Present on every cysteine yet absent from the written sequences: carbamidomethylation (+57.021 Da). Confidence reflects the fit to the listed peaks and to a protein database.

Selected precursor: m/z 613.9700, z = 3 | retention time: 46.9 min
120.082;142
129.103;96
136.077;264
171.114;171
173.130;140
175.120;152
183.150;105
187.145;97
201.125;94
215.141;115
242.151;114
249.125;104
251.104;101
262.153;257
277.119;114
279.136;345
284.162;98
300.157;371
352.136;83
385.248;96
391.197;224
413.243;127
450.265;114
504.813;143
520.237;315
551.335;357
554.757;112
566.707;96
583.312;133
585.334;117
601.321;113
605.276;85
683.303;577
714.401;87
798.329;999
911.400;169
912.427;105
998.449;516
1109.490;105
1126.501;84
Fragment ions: y1+ (175.12); y2+ (262.15); y3+ (391.20); y4+ (520.24); y5+ (683.30); y6+ (798.33); y7+ (911.40); y8+ (998.45); y9+ (1126.50); b2+ (171.11); b3+ (300.16); b4+ (413.24); b6+ (601.32); b7+ (714.40); y9-NH3+ (1109.49); y9-H2O++ (554.76); b6-H2O+ (583.31); a4+ (385.25); int. IS-CO (173.13); int. TL-CO (187.15); int. IS (201.13); int. TL (215.14); int. LQ (242.15); immonium Y (136.08)
Peptide candidates:
1. LGEISTLQSLDYEESR (prob. 0.90)
Calculated mass: 1838.8898 Da | Cleavages seen: 13 of 15 | Species: Homo sapiens | Order taken from the database: L1-G2, S5-T6

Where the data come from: The material is from Homo sapiens. The peptide ions were fragmented by HCD.